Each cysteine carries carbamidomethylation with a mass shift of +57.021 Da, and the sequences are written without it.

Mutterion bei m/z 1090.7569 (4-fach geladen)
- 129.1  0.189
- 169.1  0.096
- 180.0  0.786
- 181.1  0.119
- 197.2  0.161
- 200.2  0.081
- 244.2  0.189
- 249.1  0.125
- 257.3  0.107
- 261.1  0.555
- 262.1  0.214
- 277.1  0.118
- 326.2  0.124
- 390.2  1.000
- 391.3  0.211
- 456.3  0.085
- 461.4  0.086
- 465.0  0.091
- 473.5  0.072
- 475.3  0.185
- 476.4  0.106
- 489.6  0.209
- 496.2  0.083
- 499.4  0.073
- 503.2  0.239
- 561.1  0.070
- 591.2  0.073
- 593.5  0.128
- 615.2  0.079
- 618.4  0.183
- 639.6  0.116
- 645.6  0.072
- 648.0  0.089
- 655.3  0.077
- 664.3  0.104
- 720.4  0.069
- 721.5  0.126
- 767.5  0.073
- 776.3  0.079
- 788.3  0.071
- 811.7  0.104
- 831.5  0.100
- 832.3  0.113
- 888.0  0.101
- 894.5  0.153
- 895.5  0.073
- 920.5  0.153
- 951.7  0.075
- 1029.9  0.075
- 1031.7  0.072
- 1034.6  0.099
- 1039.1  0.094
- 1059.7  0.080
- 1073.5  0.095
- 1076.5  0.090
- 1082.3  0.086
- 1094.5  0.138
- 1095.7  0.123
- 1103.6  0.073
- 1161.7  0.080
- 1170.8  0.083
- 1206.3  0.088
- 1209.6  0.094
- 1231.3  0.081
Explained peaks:
129.1,y1-H2O
261.1,b2
262.1,y2
390.2,b3 or y3
475.3,a4
503.2,b4
618.4,y5
648.0,b11^2
894.5,y7
895.5,y7 isotope
1076.5,y9-H2O
1094.5,y9
1209.6,y10
Likeliest peptide: LM[Oxidation]EIAQQQHAQQQAGSADASANNAKDDDVVDAEFEEVKDK (90%)
Modified residues: oxidation on M2
Molecular formula: C179H283N53O72S
Theoretical neutral mass: 4358.9833 Da
Precursor mass error: +3.5 ppm
Share of listed intensity explained: 35%
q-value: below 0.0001
Measured neutral mass: 4358.998 Da
Order taken from the database: L1-M2, E3-I4, A5-Q11, Q12-V30, A32-E33, F34-E35, E36-K38, D39-K40

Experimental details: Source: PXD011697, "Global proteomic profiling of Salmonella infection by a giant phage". The analysed material came from Salmonella phage SPN3US. Proteolysis: trypsin. The instrument in this experiment was Orbitrap Fusion Lumos. Fragment tolerance: 0.5 m/z.